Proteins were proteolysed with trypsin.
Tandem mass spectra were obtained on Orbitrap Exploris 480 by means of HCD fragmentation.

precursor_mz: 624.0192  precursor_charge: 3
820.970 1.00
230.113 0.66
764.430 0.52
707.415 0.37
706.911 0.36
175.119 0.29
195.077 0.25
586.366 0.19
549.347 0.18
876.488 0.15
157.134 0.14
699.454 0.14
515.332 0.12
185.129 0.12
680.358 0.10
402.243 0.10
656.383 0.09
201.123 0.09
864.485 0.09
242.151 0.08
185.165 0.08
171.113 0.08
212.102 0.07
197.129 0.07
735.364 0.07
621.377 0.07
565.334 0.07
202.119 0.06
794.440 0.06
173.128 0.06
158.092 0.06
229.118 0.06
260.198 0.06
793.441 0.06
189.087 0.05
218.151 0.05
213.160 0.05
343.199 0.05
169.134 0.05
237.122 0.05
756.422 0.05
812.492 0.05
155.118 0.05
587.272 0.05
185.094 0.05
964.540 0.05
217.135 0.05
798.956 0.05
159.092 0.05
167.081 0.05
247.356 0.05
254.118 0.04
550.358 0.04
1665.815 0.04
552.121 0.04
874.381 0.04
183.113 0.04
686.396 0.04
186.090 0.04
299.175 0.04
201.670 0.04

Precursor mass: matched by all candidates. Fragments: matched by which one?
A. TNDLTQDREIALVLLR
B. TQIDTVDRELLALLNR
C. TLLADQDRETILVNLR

(B)
Matches (b and y ions) = 1 for A, 12 for B and 2 for C.

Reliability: 0.99
Peaks accounted for: {"y14 2+": 820.970, "b2": 230.113, "y13 2+": 764.430, "y12 2+ 13C": 707.415, "y12 2+": 706.911, "y1": 175.119, "y5": 586.366, "y9 2+": 549.347, "y15-NH3 2+": 876.488, "internal LA-CO": 157.134, "y6": 699.454, "y4": 515.332, "internal LA": 185.129, "y3": 402.243, "y11 2+": 656.383, "internal TV": 201.123, "internal QI": 242.151, "b2-H2O": 212.102, "a2": 202.119, "internal TV-CO": 173.128, "y1-NH3": 158.092, "internal ID": 229.118, "b3": 343.199, "internal TV-H2O": 183.113}